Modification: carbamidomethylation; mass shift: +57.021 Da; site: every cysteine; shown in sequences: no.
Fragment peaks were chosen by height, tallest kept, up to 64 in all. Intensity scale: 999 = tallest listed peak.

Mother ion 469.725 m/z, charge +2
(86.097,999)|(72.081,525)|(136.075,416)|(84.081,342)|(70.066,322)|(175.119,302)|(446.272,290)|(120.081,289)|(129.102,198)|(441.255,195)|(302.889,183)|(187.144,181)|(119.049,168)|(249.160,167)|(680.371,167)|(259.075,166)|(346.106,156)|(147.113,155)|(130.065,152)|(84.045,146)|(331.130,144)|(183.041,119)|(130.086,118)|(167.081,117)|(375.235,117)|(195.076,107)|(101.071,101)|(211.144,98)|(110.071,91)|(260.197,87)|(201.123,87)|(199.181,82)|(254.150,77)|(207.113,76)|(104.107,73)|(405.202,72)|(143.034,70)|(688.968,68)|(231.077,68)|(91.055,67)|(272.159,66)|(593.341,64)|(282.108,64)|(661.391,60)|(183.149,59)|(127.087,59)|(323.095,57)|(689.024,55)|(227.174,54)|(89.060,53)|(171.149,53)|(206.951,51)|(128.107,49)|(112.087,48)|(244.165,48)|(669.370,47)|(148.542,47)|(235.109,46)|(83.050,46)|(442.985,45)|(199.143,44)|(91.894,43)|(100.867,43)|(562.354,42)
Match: [Gln->pyro-Glu]-QM[Oxidation]SFASIR, 99%
Theoretical neutral mass: 937.4328 Da
Bond coverage: 5 of 7
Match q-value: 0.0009
Organism: Mus musculus
Precursor neutral mass: 937.435 Da
Stretches of unproven order: Q1-M2, S6-I7
Fragment annotation:
y(1)	175.119
y(3)	375.235
y(4)	446.272
y(5)	593.341
y(6)	680.371
b(2)	259.075
b(3)	346.106
y(7)-H2O++	405.202
b(2)-CH4SO	195.076
b(3)-CH4SO	282.108
a(1)	84.045
a(2)	231.077
internal ASI-H2O	254.150
internal ASI	272.159
imm L/I	86.097
imm Q	101.071
imm R-NH3	112.087
imm F	120.081

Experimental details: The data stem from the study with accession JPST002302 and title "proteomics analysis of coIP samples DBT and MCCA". The sample was sourced from Mus musculus. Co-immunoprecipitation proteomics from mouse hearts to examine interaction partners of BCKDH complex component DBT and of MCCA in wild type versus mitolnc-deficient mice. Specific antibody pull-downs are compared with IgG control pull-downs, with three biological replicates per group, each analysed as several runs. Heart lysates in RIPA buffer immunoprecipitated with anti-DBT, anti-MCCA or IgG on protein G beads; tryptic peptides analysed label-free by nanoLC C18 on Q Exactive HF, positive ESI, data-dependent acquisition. Recorded for this sample: treatment: IgG control pull-down. Digest: trypsin. Fragmentation type: HCD.